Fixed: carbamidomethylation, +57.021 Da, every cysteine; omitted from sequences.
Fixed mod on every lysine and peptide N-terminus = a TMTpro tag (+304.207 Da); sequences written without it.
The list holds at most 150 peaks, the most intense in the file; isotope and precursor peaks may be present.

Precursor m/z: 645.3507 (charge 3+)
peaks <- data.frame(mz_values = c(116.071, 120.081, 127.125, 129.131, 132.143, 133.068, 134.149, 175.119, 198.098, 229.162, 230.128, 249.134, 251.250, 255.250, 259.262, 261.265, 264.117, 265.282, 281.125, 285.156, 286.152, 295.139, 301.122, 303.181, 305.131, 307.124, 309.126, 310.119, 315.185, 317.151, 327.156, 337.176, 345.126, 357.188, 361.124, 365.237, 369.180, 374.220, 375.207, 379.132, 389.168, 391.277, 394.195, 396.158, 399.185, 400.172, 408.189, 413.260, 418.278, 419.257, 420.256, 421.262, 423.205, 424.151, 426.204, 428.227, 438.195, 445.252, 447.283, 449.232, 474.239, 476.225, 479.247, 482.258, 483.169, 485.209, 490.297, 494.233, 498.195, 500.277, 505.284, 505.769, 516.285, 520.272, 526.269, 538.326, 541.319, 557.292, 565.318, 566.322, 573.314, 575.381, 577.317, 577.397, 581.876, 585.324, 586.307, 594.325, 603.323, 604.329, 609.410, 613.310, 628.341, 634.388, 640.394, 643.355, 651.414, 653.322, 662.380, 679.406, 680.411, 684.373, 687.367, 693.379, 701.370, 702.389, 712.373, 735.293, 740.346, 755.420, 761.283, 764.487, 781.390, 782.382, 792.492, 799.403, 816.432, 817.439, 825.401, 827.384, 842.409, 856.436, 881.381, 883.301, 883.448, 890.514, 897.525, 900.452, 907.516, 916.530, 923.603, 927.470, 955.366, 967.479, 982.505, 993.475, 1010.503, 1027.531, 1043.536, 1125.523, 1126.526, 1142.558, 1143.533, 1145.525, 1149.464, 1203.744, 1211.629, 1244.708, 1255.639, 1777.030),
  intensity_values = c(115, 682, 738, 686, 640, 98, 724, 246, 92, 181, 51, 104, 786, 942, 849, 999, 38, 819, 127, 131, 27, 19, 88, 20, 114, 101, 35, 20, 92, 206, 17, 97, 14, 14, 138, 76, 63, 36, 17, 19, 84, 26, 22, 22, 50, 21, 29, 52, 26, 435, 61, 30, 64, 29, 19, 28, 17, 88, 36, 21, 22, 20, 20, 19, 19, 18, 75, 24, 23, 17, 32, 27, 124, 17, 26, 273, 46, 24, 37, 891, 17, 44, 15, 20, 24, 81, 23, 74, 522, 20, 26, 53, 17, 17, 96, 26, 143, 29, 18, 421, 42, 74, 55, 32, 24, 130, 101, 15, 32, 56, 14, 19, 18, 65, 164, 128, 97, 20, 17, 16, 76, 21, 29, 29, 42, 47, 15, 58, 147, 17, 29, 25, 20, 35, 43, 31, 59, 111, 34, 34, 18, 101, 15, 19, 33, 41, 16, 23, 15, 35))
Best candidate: NFILDQT[-18.0106]NVSAAAQR 0.65; anything else 0.35
Annotated peaks: immonium F (120.081) | reporter (127.125) | reporter (129.131) | reporter (132.143) | reporter (134.149) | y(1) (175.119) | y(2)-NH3 (286.152) | y(2) (303.181) | y(3)-NH3 (357.188) | y(3) (374.220) | b(1) (419.257) | b(1) 13C (420.256) | b(1) 13C2 (421.262) | y(4)-NH3 (428.227) | y(4) (445.252) | y(5) (516.285) | a(2) (538.326) | b(2) (566.322) | y(6) (603.323) | y(6) 13C (604.329) | a(3) (651.414) | b(3)-NH3 (662.380) | b(3) (679.406) | b(3) 13C (680.411) | y(7)-H2O (684.373) | y(7) (702.389) | b(4) (792.492) | y(8)-NH3 (799.403) | y(8) (816.432) | y(8) 13C (817.439) | b(5) (907.516) | y(10)-NH3 (1010.503) | y(10) (1027.531) | y(11)-NH3 (1125.523) | y(11)-NH3 13C (1126.526) | y(11) (1142.558) | y(12) (1255.639)

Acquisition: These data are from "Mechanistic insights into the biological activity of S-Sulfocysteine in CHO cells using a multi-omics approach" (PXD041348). The biological material was derived from Cricetulus griseus. Digest: trypsin. For these measurements the instrument was timsTOF Pro.